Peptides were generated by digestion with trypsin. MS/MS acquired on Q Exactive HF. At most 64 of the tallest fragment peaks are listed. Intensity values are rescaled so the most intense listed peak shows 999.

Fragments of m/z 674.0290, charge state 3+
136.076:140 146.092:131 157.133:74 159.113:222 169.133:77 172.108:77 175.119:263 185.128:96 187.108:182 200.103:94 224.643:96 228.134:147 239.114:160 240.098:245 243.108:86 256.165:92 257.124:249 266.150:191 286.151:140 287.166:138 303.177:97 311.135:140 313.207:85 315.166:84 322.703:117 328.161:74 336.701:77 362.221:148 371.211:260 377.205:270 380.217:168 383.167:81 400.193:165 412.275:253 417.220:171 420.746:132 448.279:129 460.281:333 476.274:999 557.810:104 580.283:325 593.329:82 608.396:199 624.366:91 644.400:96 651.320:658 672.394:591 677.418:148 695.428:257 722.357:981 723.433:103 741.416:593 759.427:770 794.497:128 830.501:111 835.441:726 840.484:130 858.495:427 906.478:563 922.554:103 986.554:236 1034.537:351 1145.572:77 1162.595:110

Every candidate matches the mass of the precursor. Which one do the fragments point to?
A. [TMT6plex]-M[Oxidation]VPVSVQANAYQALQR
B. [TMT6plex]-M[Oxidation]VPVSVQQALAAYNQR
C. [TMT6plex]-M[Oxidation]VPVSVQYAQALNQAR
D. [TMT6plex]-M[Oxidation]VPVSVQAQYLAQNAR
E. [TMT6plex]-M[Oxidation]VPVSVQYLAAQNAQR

B = [TMT6plex]-M[Oxidation]VPVSVQQALAAYNQR. Count of matched b and y ions: 10 for A, 16 for B, 9 for C, 10 for D and 10 for E.

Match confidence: high, 99%
Explained peaks:
136.076 imm Y
157.133 internal AL-CO
159.113 internal VS-CO
172.108 internal QA-CO
175.119 y1
185.128 internal AL
187.108 internal VS
200.103 internal QA
228.134 internal VQ
243.108 internal NQ
256.165 internal ALA
257.124 internal QQ
286.151 y2-NH3
303.177 y2
315.166 internal SVQ
328.161 internal QQA
377.205 b1
400.193 y3-NH3
412.275 b2-CH4SO
417.220 y3
448.279 a2
476.274 b2
580.283 y4
608.396 b4-CH4SO
644.400 a4
651.320 y5
672.394 b4
695.428 b5-CH4SO
722.357 y6
741.416 b5-H2O
759.427 b5
794.497 b6-CH4SO
830.501 a6
835.441 y7
840.484 b6-H2O
858.495 b6
906.478 y8
922.554 b7-CH4SO
986.554 b7
1034.537 y9
1145.572 y10-NH3
1162.595 y10